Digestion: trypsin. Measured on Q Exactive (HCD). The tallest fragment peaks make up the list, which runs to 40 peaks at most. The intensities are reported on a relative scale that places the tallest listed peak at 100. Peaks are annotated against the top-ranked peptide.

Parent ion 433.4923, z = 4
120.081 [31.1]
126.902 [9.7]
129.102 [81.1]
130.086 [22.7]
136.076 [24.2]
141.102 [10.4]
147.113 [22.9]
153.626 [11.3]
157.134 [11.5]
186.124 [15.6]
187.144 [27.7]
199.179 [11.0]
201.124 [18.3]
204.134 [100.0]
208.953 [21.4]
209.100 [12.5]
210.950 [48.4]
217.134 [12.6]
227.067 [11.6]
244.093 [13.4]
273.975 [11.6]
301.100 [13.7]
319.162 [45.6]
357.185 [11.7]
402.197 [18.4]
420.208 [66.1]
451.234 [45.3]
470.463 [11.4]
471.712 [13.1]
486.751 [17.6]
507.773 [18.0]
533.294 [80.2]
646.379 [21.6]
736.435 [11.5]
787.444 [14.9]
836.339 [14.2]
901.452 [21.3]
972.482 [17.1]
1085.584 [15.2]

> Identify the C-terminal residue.
Lysine [K].

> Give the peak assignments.
147.11 is y1 +K; 204.13 is y2 +G; 319.16 is y3 +D; 420.21 is y4 +T; 533.29 is y5 +L; 646.38 is y6 +I; 901.45 is b7; 451.23 is b7^2; 507.77 is b8^2 +I; 1085.58 is b9 +A; 129.10 is y1-18; 130.09 is y1-17; 186.12 is y2-18; 402.20 is y4-18; 244.09 is int(QD)

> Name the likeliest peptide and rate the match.
RKEMLQDIAILTDGK, 99%

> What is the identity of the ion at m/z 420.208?
At m/z 420.208 the ion is y4, which denotes the last 4 residues (TDGK), charge 1+.

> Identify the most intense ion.
That's y2 at m/z 204.134, in other words the last 2 residues (GK), charge 1+.

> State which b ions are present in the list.
b7, b8 and b9.